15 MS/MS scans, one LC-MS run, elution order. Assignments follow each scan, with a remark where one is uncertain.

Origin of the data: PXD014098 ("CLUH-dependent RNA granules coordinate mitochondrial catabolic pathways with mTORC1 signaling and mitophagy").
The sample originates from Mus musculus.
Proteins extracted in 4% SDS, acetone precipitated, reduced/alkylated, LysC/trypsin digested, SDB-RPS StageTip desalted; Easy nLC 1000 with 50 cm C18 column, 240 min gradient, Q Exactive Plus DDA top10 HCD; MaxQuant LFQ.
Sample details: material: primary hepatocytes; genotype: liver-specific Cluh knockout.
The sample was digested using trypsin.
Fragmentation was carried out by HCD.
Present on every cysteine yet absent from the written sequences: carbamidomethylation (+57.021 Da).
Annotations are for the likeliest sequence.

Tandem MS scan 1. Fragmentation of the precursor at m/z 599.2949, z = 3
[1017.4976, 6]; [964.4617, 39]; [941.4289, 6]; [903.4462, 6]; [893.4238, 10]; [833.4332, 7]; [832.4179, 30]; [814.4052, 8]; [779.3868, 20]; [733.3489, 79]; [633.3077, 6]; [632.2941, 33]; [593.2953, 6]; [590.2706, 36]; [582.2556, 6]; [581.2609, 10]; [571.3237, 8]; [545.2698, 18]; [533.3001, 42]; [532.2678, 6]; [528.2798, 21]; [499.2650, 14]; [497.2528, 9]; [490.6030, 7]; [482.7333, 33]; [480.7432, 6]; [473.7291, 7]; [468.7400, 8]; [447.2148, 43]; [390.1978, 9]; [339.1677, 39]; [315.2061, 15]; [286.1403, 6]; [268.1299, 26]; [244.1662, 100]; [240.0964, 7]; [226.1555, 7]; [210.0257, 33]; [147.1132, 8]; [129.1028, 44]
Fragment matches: y1 at 147.1132 | y5 at 545.2698 | y6 at 632.2941 | y7 at 733.3489 | y8 at 832.4179 | y9 at 903.4462 | y10^2 at 480.7432 | y11 at 1017.4976 | b5 at 497.2528 | b9 at 779.3868 | b9^2 at 390.1978 | b11 at 893.4238 | b11^2 at 447.2148 | b12 at 964.4617 | b12^2 at 482.7333 | b13^2 at 532.2678 | y1-18 at 129.1028 | y8-18 at 814.4052 | b7-18 at 633.3077 | b12-18^2 at 473.7291 | parent-18^3 at 593.2953
Putative peptide: GPARDPGGAGGAVTSSSHSK (probable)

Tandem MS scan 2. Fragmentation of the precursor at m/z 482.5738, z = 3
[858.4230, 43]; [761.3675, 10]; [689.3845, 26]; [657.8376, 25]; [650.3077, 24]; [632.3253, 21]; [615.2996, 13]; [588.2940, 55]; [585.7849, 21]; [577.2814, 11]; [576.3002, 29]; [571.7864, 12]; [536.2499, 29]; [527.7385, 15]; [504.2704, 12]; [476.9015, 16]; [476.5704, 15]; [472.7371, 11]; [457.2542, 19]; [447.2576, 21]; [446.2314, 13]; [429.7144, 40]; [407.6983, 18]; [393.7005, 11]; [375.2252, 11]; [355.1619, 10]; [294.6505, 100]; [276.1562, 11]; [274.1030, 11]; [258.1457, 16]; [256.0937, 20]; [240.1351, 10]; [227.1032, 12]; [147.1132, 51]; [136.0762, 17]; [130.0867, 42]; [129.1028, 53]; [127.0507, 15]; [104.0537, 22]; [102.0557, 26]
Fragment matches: y1 at 147.1132 | y2 at 276.1562 | y3 at 375.2252 | y4 at 504.2704 | y5 at 632.3253 | y6 at 761.3675 | y7 at 858.4230 | y7^2 at 429.7144 | y11^2 at 657.8376 | b5 at 588.2940 | b5^2 at 294.6505 | b7^2 at 407.6983 | b9^2 at 536.2499 | b10^2 at 585.7849 | b11^2 at 650.3077 | y1-18 at 129.1028 | y1-17 at 130.0867 | y2-18 at 258.1457 | y5-17 at 615.2996 | b9-17^2 at 527.7385 | parent-18^3 at 476.5704 | parent-17^3 at 476.9015 | PE internal at 227.1032 | PEQ internal at 355.1619 | GRKD internal at 457.2542 | immonium E at 102.0557 | immonium M at 104.0537
Putative peptide: MGRKDPEQEVEK (confident)

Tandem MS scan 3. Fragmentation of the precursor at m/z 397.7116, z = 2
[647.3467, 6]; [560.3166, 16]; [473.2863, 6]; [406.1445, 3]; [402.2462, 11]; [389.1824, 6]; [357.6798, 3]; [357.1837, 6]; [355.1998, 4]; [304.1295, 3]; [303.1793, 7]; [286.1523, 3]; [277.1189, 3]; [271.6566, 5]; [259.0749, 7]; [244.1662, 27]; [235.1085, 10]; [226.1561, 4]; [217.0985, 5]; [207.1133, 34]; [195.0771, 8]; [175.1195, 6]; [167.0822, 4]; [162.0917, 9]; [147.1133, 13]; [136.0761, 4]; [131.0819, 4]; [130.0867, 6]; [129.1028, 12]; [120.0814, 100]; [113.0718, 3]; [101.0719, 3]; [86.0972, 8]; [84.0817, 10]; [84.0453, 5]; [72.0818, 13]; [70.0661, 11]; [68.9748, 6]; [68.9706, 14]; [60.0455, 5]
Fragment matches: y1 at 175.1195 | y2 at 303.1793 | y3 at 402.2462 | y4 at 473.2863 | y5 at 560.3166 | y6 at 647.3467 | b2 at 235.1085 | y2-17 at 286.1523 | y5-18^2 at 271.6566 | b2-18 at 217.0985 | b3-18 at 304.1295 | a2 at 207.1133 | immonium S at 60.0455 | immonium V at 72.0818 | immonium Q-17 at 84.0453 | immonium Q at 101.0719 | immonium F at 120.0814
Putative peptide: FSSAVQR (confident)

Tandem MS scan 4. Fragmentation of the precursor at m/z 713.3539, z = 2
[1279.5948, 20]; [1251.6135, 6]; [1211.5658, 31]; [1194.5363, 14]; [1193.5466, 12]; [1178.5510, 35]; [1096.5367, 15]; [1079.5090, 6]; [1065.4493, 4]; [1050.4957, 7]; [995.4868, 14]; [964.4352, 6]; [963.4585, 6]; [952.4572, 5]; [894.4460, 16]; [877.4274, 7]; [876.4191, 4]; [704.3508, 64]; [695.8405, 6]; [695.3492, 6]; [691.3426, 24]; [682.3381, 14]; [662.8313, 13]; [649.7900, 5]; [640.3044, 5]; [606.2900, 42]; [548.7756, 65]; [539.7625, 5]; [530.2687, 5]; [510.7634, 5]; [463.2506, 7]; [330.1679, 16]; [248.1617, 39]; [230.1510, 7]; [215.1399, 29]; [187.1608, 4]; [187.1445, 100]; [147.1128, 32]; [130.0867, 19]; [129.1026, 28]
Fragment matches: y1 at 147.1128 | y2 at 248.1617 | y4 at 463.2506 | y8 at 894.4460 | y9 at 995.4868 | y10 at 1096.5367 | y10^2 at 548.7756 | y11 at 1211.5658 | y11^2 at 606.2900 | y12^2 at 662.8313 | b2 at 215.1399 | b3 at 330.1679 | b8 at 876.4191 | b9 at 963.4585 | b10 at 1050.4957 | b11 at 1178.5510 | b12 at 1279.5948 | b12^2 at 640.3044 | y1-18 at 129.1026 | y1-17 at 130.0867 | y2-18 at 230.1510 | y8-17 at 877.4274 | y10-17 at 1079.5090 | y10-18^2 at 539.7625 | y11-18 at 1193.5466 | y11-17 at 1194.5363 | a2 at 187.1445 | parent-18^2 at 704.3508
Putative peptide: TLDTTGRMSSQTK (confident)

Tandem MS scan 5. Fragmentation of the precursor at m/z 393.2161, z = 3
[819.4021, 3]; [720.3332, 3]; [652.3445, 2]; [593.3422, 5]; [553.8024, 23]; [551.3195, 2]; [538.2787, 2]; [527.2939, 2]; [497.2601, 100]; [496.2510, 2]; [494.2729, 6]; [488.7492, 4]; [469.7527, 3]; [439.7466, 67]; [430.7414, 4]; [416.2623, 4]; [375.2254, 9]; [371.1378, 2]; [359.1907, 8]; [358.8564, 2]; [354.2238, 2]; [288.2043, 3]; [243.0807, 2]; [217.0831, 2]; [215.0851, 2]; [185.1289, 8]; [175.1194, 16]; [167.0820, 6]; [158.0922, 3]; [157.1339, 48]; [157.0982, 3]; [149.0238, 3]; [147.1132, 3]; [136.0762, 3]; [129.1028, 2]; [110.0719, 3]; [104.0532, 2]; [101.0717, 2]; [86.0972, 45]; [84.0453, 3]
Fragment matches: y1 at 175.1194 | y4 at 494.2729 | y5 at 593.3422 | y6^2 at 375.2254 | y7^2 at 439.7466 | y8^2 at 497.2601 | y9^2 at 553.8024 | b2 at 185.1289 | y1-17 at 158.0922 | y7-18^2 at 430.7414 | y8-17^2 at 488.7492 | a2 at 157.1339 | VG-28 internal at 129.1028 | VG internal at 157.0982 | immonium E-18 at 84.0453 | immonium L/I at 86.0972 | immonium Y at 136.0762
Putative peptide: ALDERVGYVR (confident)

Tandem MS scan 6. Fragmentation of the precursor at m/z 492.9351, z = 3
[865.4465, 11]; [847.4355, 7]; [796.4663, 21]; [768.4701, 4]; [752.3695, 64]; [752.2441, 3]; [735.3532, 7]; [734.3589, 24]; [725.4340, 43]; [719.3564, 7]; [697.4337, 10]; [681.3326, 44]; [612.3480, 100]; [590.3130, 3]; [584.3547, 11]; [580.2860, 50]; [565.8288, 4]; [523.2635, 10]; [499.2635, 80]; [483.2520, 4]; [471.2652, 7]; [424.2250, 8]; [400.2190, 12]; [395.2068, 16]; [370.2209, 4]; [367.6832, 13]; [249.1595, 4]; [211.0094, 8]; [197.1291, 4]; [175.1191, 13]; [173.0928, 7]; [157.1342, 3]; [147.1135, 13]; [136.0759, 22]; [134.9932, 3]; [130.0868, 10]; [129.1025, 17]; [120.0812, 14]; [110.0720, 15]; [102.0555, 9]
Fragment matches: y1 at 175.1191 | y3 at 395.2068 | y4 at 523.2635 | y5 at 580.2860 | y6 at 681.3326 | y7 at 752.3695 | y8 at 865.4465 | b3 at 370.2209 | b4 at 499.2635 | b5 at 612.3480 | b6 at 725.4340 | b7 at 796.4663 | y7-18 at 734.3589 | y7-18^2 at 367.6832 | y8-18^2 at 424.2250 | a4 at 471.2652 | a5 at 584.3547 | a6 at 697.4337 | a7 at 768.4701 | AT internal at 173.0928 | immonium E at 102.0555 | immonium Y at 136.0759
Putative peptide: RVNELIATGQYGR (confident)

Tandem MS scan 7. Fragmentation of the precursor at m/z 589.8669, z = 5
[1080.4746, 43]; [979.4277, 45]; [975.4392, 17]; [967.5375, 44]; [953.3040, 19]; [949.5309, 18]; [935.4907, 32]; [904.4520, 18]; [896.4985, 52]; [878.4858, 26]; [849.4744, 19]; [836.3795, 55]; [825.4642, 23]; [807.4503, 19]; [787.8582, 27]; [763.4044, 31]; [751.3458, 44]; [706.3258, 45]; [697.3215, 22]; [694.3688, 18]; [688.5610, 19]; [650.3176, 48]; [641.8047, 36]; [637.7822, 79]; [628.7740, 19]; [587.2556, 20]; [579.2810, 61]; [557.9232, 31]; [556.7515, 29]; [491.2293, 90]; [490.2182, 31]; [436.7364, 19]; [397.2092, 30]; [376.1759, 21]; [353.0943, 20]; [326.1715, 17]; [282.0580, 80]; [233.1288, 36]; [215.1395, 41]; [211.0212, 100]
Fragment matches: y4 at 491.2293 | y6 at 751.3458 | y6^2 at 376.1759 | y8 at 975.4392 | y9^2 at 556.7515 | y11^2 at 641.8047 | y12^2 at 706.3258 | y13^2 at 787.8582 | y14^2 at 836.3795 | y14^3 at 557.9232 | b10^2 at 587.2556 | b11^2 at 637.7822 | y12-18^2 at 697.3215 | b11-18^2 at 628.7740
Putative peptide: GHPFYRGNEDTPYEAVHSHPYPCSK (probable)

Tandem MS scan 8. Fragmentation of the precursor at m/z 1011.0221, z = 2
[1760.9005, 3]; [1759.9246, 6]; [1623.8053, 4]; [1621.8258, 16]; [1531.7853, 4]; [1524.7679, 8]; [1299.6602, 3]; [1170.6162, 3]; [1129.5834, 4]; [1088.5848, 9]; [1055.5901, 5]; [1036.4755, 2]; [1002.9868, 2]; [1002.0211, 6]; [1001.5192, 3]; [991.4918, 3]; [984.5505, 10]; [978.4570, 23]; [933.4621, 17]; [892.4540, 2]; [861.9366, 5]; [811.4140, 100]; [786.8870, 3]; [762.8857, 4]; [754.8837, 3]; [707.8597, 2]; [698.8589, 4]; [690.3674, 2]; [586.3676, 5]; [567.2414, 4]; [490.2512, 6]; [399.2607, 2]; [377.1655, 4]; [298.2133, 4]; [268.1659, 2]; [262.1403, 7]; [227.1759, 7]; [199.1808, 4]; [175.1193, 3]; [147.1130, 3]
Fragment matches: y1 at 147.1130 | y2 at 262.1403 | y3 at 377.1655 | y4 at 490.2512 | y6 at 690.3674 | y10 at 1088.5848 | b8 at 933.4621 | b10 at 1129.5834 | b14 at 1531.7853 | y11-17 at 1170.6162 | b13-18^2 at 707.8597 | parent-18^2 at 1002.0211
Putative peptide: GCFRAEIVPVTTTVLDDK (probable)
Looks chimeric with: ILATPPQEDAPSVDIANIR (2+, m/z 1010.54): y1 at 175.1193 | b2 at 227.1759 | b3 at 298.2133 | b4 at 399.2607 | y5 at 586.3676 | y9 at 984.5505 | y10 at 1055.5901 | y12 at 1299.6602 | y14 at 1524.7679 | y15 at 1621.8258

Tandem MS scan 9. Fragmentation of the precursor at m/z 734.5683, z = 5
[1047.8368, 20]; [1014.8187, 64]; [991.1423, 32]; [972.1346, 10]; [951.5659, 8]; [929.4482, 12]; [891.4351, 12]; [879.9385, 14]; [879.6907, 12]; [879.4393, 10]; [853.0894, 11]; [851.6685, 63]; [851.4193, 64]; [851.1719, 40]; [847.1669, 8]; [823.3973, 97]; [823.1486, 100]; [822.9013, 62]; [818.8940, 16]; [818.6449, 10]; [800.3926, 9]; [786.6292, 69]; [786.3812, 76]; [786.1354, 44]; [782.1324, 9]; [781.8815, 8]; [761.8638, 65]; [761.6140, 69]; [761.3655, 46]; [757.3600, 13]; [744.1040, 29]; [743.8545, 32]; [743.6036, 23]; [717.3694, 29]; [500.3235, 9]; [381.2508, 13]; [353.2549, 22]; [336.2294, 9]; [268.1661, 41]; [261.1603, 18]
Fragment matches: y23^3 at 929.4482 | y24^3 at 972.1346 | y25^3 at 991.1423 | y26^3 at 1014.8187 | y27^3 at 1047.8368 | b3 at 268.1661 | b4 at 381.2508 | a4 at 353.2549
Putative peptide: GPILFVAGQDDHCWRSELYTQIASDRLQAHGK (possible)

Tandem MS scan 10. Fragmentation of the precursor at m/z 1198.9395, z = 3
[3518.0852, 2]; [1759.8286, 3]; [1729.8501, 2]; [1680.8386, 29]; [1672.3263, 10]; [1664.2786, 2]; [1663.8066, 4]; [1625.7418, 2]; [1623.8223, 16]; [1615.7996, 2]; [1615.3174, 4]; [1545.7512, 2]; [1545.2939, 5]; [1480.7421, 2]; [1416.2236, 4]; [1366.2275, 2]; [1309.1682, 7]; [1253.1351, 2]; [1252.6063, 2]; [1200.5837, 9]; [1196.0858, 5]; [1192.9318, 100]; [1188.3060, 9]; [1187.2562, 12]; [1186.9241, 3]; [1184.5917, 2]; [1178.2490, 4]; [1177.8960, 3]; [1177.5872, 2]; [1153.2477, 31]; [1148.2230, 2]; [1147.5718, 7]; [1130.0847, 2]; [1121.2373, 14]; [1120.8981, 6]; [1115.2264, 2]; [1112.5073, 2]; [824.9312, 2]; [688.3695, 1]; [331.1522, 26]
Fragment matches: y7 at 688.3695 | y14^2 at 824.9312 | y20^2 at 1196.0858 | y21^2 at 1252.6063 | y22^2 at 1309.1682 | y24^2 at 1416.2236 | y25^2 at 1480.7421 | y28^2 at 1623.8223 | y29^2 at 1680.8386 | y29^3 at 1120.8981 | y30^3 at 1153.2477 | y28-17^2 at 1615.3174 | y29-17^2 at 1672.3263 | b3-18 at 331.1522 | b21-18^2 at 1200.5837 | parent-18^3 at 1192.9318 | y29^3 isotope at 1121.2373
Putative peptide: HPNGTQETILLNHTFNETQIEWFRAGSALNR (probable)

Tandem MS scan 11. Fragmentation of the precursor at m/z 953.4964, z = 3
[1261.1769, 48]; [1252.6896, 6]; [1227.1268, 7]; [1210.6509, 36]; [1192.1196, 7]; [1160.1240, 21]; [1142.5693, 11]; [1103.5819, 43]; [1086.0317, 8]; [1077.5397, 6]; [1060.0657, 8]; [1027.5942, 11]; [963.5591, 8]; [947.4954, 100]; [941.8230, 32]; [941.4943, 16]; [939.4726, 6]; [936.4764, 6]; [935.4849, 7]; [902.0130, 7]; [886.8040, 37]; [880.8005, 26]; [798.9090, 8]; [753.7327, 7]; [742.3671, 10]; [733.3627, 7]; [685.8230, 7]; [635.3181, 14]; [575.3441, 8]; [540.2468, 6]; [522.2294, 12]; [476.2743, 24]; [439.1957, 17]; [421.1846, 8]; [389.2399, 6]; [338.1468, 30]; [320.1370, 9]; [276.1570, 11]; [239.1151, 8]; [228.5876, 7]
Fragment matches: y2 at 276.1570 | y3 at 389.2399 | y4 at 476.2743 | y5 at 575.3441 | y8 at 963.5591 | y16^2 at 902.0130 | y19^2 at 1060.0657 | y20^2 at 1103.5819 | y21^2 at 1160.1240 | y22^2 at 1210.6509 | y23^2 at 1261.1769 | y24^3 at 886.8040 | b3 at 338.1468 | b4 at 439.1957 | b5 at 540.2468 | b13^2 at 685.8230 | b14^2 at 742.3671 | b15^2 at 798.9090 | b20^2 at 1086.0317 | b21^2 at 1142.5693 | b22^2 at 1192.1196 | b3-18 at 320.1370 | b4-18 at 421.1846 | b5-18 at 522.2294 | b6-18 at 635.3181 | b14-18^2 at 733.3627 | b18-18^2 at 939.4726 | b23-17^2 at 1227.1268 | parent-18^3 at 947.4954 | HT internal at 239.1151
Putative peptide: EAHTTISSNDRASLINNAFQLVSIEK (confident)

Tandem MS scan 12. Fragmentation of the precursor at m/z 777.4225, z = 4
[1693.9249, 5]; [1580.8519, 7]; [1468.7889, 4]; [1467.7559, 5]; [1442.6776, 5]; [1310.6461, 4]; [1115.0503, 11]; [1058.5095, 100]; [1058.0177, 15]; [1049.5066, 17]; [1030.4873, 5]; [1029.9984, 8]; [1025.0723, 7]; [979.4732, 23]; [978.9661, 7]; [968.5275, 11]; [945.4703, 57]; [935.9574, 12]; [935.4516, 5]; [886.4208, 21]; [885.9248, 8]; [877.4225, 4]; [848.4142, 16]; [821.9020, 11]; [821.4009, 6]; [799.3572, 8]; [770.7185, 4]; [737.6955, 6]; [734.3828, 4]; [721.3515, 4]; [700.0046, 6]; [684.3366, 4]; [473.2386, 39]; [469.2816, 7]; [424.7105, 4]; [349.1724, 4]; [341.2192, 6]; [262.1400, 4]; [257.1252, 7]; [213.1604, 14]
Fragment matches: y2 at 262.1400 | y7 at 848.4142 | y7^2 at 424.7105 | y8 at 945.4703 | y8^2 at 473.2386 | b2 at 213.1604 | b3 at 341.2192 | b4 at 469.2816 | b18^2 at 968.5275 | b19^2 at 1025.0723 | PPENFV internal at 684.3366
Putative peptide: LVQQPQNASTFINRPALGILPPENFVDK (probable)

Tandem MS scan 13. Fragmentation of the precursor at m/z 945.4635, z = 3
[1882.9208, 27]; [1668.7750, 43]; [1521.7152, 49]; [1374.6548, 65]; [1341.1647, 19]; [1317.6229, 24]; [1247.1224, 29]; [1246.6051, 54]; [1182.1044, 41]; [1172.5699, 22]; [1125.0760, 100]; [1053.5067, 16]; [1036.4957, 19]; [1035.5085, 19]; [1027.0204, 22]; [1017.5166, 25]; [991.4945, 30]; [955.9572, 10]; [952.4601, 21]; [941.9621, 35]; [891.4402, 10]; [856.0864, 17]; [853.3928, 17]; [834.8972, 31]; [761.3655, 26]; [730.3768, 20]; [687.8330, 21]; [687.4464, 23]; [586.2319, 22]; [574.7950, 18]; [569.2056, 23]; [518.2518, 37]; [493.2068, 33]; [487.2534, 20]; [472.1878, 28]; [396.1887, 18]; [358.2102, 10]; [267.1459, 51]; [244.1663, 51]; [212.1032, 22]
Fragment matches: y2 at 244.1663 | y3 at 358.2102 | y4 at 487.2534 | y6 at 730.3768 | y9 at 1017.5166 | y11 at 1246.6051 | y12 at 1317.6229 | y13 at 1374.6548 | y13^2 at 687.8330 | y14 at 1521.7152 | y14^2 at 761.3655 | y15 at 1668.7750 | y15^2 at 834.8972 | y16^2 at 891.4402 | y17 at 1882.9208 | y17^2 at 941.9621 | y18^2 at 991.4945 | y19^2 at 1027.0204 | y21^2 at 1125.0760 | y22^2 at 1182.1044 | b3 at 212.1032 | b5 at 472.1878 | b6 at 586.2319 | b9 at 853.3928 | b10 at 952.4601 | b11 at 1053.5067 | b6-17 at 569.2056 | b11-18 at 1035.5085
Putative peptide: GPGMENPVAVTIFFGANDSSLKDENPK (confident)

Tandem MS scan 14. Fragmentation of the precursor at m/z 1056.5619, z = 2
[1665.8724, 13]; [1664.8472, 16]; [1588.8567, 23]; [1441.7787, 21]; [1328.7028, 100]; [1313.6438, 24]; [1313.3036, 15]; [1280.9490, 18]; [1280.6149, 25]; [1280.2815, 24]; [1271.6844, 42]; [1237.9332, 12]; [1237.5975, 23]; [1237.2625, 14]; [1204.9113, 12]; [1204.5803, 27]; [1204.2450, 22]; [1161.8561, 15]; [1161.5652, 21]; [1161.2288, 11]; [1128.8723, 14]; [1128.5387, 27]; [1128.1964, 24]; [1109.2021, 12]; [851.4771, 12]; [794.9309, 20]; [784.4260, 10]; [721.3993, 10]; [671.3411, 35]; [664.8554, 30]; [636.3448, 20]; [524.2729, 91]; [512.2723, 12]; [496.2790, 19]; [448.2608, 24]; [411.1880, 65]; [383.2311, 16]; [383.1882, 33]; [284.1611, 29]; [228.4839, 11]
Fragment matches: y4 at 448.2608 | y12 at 1271.6844 | y12^2 at 636.3448 | y13 at 1328.7028 | y13^2 at 664.8554 | y14 at 1441.7787 | y14^2 at 721.3993 | y15 at 1588.8567 | y15^2 at 794.9309 | y16^2 at 851.4771 | b4 at 411.1880 | b5 at 524.2729 | b6 at 671.3411 | b7 at 784.4260 | a5 at 496.2790
Putative peptide: [Gln->pyro-Glu]-QEGIIFIGPPSSAIRDMGIK (probable)

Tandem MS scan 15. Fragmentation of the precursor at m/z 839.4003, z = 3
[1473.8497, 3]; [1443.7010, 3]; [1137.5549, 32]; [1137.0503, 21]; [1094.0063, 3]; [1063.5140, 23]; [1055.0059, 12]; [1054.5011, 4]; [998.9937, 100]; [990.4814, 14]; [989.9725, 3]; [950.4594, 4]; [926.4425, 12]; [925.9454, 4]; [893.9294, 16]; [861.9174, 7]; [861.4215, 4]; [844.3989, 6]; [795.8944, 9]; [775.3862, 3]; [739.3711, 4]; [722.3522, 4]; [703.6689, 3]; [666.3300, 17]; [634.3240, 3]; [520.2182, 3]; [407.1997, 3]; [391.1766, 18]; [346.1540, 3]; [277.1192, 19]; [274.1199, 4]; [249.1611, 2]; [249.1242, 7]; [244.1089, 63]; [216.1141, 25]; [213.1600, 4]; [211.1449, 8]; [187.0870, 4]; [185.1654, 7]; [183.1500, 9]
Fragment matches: y3 at 407.1997 | y5 at 634.3240 | y11 at 1443.7010 | y11^2 at 722.3522 | y13^2 at 844.3989 | y14^2 at 893.9294 | y15^2 at 950.4594 | y16^2 at 998.9937 | y17^2 at 1063.5140 | y18^2 at 1137.0503 | b2 at 244.1089 | b3 at 391.1766 | b4 at 520.2182 | y16-17^2 at 990.4814 | y17-18^2 at 1054.5011 | y17-17^2 at 1055.0059 | a2 at 216.1141 | PI-28 internal at 183.1500 | IV-28 internal at 185.1654 | PI internal at 211.1449 | IV internal at 213.1600 | FE-28 internal at 249.1242 | FE internal at 277.1192 | y18^2 isotope at 1137.5549
Putative peptide: GWFEPIVEDMHRQWANLMEK (probable)